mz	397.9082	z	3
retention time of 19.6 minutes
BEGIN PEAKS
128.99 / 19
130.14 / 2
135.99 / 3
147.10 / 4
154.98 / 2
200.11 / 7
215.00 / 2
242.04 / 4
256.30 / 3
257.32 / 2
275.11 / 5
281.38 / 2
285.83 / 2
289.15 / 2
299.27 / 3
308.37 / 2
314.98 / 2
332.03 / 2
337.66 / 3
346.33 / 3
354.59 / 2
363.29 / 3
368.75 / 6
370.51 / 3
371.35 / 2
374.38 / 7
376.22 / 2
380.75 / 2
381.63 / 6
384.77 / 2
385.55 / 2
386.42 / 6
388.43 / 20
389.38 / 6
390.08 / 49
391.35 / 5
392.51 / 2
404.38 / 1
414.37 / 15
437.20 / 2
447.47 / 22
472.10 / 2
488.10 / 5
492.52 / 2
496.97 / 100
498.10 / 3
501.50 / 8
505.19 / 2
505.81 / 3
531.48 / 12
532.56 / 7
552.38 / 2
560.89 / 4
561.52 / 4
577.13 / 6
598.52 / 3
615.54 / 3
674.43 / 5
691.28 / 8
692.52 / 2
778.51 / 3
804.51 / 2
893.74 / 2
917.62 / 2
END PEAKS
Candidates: {"AKVDYNLLKK": "99%"}
Chemical formula: C55H94N14O15
Cleavages seen: 9 of 9
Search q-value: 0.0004
Fragment assignments: 128.99 -> y1-H2O | 135.99 -> imm. Y | 147.10 -> y1 | 200.11 -> b2 | 275.11 -> y2 | 299.27 -> b3 | 346.33 -> b6(2+) | 388.43 -> y3 | 389.38 -> y3+i | 390.08 -> y6(2+) | 414.37 -> b4 | 447.47 -> y7(2+) | 496.97 -> y8(2+) | 501.50 -> y4 | 560.89 -> y9(2+) | 577.13 -> b5 | 615.54 -> y5 | 691.28 -> b6 | 778.51 -> y6 | 804.51 -> b7

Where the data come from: The study's record names Acetobacterium wieringae and Anaerotignum neopropionicum DSM 3847. Experimental condition: strain: Acetobacterium wieringae strain JM + Anaerotignum neopropionicum DSM 3847; material: cell pellet; treatment: carbon monoxide with 20 mM acetate; medium: basal medium with 1 mM formate, 0.1 g/L yeast extract, 20 mM acetate, CO/N2/CO2 (50:30:20) headspace; time: day 15; extract: SDS lysate, in-gel trypsin digest; fraction: gel slice 1. Digested with trypsin. The instrument was LTQ Orbitrap, and the fragmentation method was CID. The fragment scans are low resolution (about ±0.5 m/z).